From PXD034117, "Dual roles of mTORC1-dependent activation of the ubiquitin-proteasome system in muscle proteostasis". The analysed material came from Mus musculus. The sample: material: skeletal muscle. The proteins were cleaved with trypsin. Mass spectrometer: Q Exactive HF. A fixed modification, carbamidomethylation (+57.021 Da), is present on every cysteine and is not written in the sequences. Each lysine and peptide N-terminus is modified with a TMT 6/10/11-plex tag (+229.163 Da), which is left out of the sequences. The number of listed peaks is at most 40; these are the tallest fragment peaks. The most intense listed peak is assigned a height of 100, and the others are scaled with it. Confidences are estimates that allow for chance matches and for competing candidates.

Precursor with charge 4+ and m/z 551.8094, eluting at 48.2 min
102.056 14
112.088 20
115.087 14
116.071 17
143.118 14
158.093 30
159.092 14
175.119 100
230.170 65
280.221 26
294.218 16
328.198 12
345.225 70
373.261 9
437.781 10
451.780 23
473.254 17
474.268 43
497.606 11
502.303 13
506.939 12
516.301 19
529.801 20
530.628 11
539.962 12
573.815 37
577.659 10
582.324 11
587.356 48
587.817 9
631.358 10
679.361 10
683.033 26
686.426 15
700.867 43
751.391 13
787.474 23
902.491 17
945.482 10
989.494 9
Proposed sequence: KWEEDRDTVIEGLR, probability 99%
PTMs: only the fixed ones
Formula: C91[13C]8H160N24[15N]2O30
Error: +3.7 ppm
Matched intensity: 77%
Peak identities:
102.06 immonium E
112.09 immonium R-NH3
158.09 y1-NH3
159.09 immonium W
175.12 y1
230.17 intact tag
294.22 b1^2+
328.20 y3-NH3
345.23 y3
451.78 b3^2+
473.25 b7^3+
474.27 y4
506.94 b8^3+
516.30 b4^2+
529.80 y9^2+
539.96 b9^3+
573.82 b5^2+
577.66 b10^3+
587.36 y5
686.43 y6
700.87 b7-NH3^2+
751.39 b8-NH3^2+
787.47 y7
902.49 y8